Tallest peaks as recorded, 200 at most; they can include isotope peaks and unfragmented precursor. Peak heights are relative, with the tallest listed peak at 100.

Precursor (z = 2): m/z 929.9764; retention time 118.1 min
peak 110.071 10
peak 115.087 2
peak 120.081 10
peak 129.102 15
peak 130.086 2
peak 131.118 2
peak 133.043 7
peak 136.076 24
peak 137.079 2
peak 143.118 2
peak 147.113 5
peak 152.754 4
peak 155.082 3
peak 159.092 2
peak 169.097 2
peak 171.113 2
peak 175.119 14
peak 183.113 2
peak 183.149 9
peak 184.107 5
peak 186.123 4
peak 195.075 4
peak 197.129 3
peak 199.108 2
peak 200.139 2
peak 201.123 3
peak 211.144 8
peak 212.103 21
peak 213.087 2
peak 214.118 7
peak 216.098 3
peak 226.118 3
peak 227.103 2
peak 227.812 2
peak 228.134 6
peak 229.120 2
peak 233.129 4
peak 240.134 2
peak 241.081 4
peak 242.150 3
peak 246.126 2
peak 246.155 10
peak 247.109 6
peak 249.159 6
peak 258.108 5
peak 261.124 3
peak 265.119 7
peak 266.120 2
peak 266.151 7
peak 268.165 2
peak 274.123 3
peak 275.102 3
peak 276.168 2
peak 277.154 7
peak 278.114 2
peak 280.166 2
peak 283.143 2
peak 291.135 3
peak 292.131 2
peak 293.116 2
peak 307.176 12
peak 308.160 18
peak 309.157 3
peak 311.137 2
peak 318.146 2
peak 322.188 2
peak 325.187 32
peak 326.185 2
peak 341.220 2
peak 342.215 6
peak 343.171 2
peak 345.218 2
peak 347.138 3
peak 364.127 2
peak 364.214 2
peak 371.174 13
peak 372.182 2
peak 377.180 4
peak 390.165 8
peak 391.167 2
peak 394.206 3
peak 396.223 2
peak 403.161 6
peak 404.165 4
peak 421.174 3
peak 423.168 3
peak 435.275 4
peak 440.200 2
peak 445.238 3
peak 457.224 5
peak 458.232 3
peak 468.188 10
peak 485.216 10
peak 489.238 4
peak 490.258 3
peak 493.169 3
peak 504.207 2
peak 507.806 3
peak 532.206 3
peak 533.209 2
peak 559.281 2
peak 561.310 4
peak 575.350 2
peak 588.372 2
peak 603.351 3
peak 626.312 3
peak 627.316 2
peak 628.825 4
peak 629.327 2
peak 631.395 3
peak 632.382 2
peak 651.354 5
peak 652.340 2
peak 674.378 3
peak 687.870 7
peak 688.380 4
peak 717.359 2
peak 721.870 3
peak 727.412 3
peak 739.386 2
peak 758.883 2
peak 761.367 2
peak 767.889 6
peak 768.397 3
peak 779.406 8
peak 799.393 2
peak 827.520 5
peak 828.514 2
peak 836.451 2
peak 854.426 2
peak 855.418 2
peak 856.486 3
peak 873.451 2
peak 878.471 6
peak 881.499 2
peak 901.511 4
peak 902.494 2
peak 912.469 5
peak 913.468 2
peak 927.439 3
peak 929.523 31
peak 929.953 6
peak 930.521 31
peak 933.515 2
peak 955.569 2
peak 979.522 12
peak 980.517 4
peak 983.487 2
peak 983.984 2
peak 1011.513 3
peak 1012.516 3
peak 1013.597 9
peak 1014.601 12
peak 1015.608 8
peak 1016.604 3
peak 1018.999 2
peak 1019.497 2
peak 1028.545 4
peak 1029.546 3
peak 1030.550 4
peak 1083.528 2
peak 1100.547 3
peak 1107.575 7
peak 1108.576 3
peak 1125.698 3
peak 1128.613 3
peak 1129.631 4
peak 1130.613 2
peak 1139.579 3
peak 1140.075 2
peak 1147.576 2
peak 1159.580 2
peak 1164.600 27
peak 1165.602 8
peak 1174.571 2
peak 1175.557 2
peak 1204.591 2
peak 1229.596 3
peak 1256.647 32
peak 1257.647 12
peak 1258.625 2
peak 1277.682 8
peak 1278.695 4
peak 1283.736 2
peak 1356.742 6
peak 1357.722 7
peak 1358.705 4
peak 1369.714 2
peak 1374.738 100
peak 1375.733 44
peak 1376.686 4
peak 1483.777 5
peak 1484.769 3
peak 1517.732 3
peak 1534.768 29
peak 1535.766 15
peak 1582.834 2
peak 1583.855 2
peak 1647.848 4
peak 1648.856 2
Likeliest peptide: NPLC(cam)PLGQTVQSELFR (99%)
Calculated mass: 1857.9407 Da
Matched intensity: 47%
Source protein: Trafficking protein particle complex subunit 1 (Trappc1, Q5NCF2)
Position in protein: 112-127
Measured neutral mass: 1857.938 Da
Stretches of unproven order: N1-P2, Q11-E13
Peak assignments: 120.081: imm F, 133.043: imm C(cam), 143.118: internal LG-CO, 171.113: internal LG, 175.119: y1, 183.113: internal TV-H2O, 183.149: internal PL-CO, 184.107: a2, 195.075: b2-NH3, 200.139: internal VQ-CO, 201.123: internal TV, 211.144: internal PL, 212.103: b2, 216.098: internal QS, 228.134: internal VQ, 246.126: internal LC(cam)-CO, 268.165: internal PLG, 274.123: internal LC(cam), 307.176: b3-H2O, 308.160: b3-NH3, 322.188: y2, 325.187: b3, 371.174: internal PLC(cam), 396.223: internal PLGQ, 435.275: y3, 457.224: a4, 458.232: a4 isotope, 468.188: b4-NH3, 485.216: b4, 490.258: y8^2+, 687.870: y12^2+, 758.883: y13-H2O^2+, 767.889: y13^2+, 768.397: y13^2+ isotope, 779.406: y6, 878.471: y7, 979.522: y8, 980.517: y8 isotope, 1107.575: y9, 1108.576: y9 isotope, 1147.576: y10-NH3, 1164.600: y10, 1165.602: y10 isotope, 1277.682: y11, 1278.695: y11 isotope, 1357.722: y12-NH3, 1374.738: y12, 1375.733: y12 isotope, 1517.732: y13-NH3, 1534.768: y13, 1535.766: y13 isotope, 1647.848: y14, 1648.856: y14 isotope

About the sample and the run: The sample under study is from Mus musculus. Digestion protease: trypsin. Tandem mass spectra were obtained on Orbitrap Exploris 480 by means of HCD fragmentation.